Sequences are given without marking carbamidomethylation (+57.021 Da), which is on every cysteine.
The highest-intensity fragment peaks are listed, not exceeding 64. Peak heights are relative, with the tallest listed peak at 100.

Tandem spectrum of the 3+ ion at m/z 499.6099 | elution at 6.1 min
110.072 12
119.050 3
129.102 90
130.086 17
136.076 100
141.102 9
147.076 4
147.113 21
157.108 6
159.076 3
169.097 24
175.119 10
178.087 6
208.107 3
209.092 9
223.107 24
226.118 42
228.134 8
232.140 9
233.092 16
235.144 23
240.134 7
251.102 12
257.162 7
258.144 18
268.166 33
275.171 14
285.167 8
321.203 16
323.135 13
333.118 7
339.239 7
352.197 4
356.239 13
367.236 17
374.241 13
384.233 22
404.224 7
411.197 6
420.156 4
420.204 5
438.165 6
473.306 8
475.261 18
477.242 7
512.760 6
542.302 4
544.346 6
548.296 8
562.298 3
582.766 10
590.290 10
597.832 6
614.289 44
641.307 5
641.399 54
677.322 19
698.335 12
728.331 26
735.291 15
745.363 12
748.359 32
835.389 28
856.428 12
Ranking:
* RGAVDDNKPAVVQK, probability 0.99
PTMs: none
Calculated monoisotopic mass: 1495.8107 Da
Precursor mass error: -1.9 ppm
Explained intensity: 47%
Protein match: Tetratricopeptide repeat protein (MXAN_4870, Q1D2U5)
Position in protein: 834-847
Organism: Myxococcus xanthus
Neutral mass: 1495.808 Da
Order taken from the database: R1-A3
Ions assigned: 129.102 is y1-H2O, 641.399 is y6, 614.289 is b6, 268.166 is internal-PAV, 728.331 is b7, 384.233 is b4, 147.113 is y1, 258.144 is y2-NH3, 367.236 is internal-PAVV, 130.086 is y1-NH3, 321.203 is y6 2+, 275.171 is y2, 356.239 is a4, 374.241 is y3, 856.428 is b8, 473.306 is y4, 228.134 is internal-GAV, 285.167 is b3, 548.296 is y10-H2O 2+, 257.162 is y2-H2O, 477.242 is b9 2+, 512.760 is b10 2+, 544.346 is y5, 597.832 is y11-H2O 2+, 420.204 is b8-NH3 2+, 562.298 is b11 2+

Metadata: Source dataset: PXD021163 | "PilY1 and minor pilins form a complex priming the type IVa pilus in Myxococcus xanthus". Organism of origin: Myxococcus xanthus DK 1622. Recorded for this sample: strain: DK1622 derivative. Digestion: trypsin. Acquisition was done on Q Exactive.